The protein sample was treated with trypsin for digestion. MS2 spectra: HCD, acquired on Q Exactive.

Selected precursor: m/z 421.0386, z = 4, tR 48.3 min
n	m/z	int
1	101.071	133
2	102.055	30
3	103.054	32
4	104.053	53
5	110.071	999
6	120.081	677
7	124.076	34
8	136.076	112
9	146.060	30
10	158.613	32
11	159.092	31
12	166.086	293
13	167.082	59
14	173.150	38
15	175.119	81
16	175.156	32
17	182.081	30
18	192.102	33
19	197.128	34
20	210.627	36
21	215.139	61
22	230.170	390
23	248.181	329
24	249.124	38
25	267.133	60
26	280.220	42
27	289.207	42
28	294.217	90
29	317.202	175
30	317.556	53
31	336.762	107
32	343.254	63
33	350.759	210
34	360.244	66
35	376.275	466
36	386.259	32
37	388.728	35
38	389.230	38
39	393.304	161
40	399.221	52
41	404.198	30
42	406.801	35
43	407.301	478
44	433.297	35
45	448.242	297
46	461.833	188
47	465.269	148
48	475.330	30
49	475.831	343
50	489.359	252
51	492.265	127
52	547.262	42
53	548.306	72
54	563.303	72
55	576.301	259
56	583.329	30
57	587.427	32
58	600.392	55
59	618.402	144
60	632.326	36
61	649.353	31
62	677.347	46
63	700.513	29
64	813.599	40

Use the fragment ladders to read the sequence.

The precursor's neutral mass is 1680.125 Da, given m/z 421.0386 and charge 4+.

From a start of water plus a proton (19.018), the y ions read from the C-terminal end:
y1 376.275: +357.257 = K(+229.16)
y2 489.359: +113.084 = L/I
y3 618.402: +129.043 = E
Last y ion to MH+: 1062.73 = an unresolved gap

b ions: N-terminus first, starting mass one proton (1.007):
b1 587.427: +586.420 = K(+229.16) with the terminal +229.16
b2 700.513: +113.086 = L/I
b3 813.599: +113.086 = L/I

Joining the ladders at b 813.599 and y 618.402: 250.14 = a gap, perhaps H + L/I

So far the sequence reads [+229.1629]-K[+229.1629]LL[250.14 Da]ELK[+229.1629], with masses in place of the unread parts. L is written for L/I.

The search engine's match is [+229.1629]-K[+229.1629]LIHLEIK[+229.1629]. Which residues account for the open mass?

The gap of 250.14 is HL, calculated 250.143.
Calculated mass 1680.127 Da; observed 1680.125 Da.

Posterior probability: 99%
Peak labels: 102.055 -> E immonium | 110.071 -> H immonium | 230.170 -> whole tag | 294.217 -> b1++ | 317.556 -> b4+++ | 350.759 -> b2++ | 376.275 -> y1 | 407.301 -> b3++ | 475.831 -> b4++ | 489.359 -> y2 | 587.427 -> b1 | 600.392 -> y3-H2O | 618.402 -> y3 | 700.513 -> b2 | 813.599 -> b3